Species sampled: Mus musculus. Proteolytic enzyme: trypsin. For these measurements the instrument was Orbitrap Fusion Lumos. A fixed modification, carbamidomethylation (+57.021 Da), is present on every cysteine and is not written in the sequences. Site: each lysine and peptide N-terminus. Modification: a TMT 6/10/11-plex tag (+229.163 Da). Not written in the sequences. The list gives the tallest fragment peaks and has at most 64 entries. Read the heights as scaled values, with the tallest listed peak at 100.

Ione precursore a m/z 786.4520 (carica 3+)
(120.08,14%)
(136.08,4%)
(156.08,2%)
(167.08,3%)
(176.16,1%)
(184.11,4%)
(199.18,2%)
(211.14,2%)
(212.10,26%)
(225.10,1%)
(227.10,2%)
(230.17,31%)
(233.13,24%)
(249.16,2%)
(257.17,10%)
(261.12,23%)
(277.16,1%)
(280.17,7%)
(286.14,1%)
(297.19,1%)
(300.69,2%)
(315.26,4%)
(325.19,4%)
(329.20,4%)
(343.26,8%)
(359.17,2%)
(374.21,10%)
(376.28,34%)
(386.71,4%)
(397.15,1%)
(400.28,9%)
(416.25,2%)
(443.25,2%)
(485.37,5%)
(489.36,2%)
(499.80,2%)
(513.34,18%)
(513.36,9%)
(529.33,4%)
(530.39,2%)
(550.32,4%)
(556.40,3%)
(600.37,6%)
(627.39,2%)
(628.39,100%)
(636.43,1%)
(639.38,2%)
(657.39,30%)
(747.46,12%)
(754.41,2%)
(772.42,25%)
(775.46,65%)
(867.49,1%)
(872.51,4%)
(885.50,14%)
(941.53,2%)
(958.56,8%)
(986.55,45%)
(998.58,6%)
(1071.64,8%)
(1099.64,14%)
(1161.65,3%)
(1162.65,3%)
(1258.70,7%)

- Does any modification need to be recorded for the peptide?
  No modification to report.

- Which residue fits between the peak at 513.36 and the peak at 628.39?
  Between the peaks lies a gap of 115.03, matching aspartate (D), for which the residue mass is 115.03.

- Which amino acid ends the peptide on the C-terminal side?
  K, lysine.

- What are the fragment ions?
  120.08: F immonium | 136.08: Y immonium | 184.11: int. PN-CO | 211.14: int. LP | 212.10: int. PN | 225.10: int. SH | 230.17: cleaved tag | 233.13: int. PY-CO | 249.16: int. YL-CO | 257.17: y2^2+ | 261.12: int. PY | 277.16: int. YL | 286.14: int. GLD | 300.69: y3^2+ | 315.26: a1 | 325.19: int. PNL | 329.20: y4^2+ | 343.26: b1 | 359.17: int. FPN | 374.21: int. LPY | 376.28: y1 | 386.71: y5^2+ | 397.15: int. DGSH | 400.28: b2 | 443.25: y6^2+ | 485.37: a3 | 499.80: y7^2+ | 513.34: y2 | 513.36: b3 | 600.37: y3 | 628.39: b4 | 639.38: y4-H2O | 657.39: y4 | 747.46: a5 | 754.41: y5-H2O | 772.42: y5 | 775.46: b5 | 867.49: y6-H2O | 872.51: b6 | 885.50: y6 | 958.56: a7 | 986.55: b7 | 998.58: y7 | 1071.64: a8 | 1099.64: b8 | 1161.65: y8 | 1162.65: y8 isotope | 1258.70: y9

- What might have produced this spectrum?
  LGLDFPNLPYLIDGSHK
Estimated confidence: almost certain

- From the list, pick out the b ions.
  b1, b2, b3, b4, b5, b6, b7 and b8.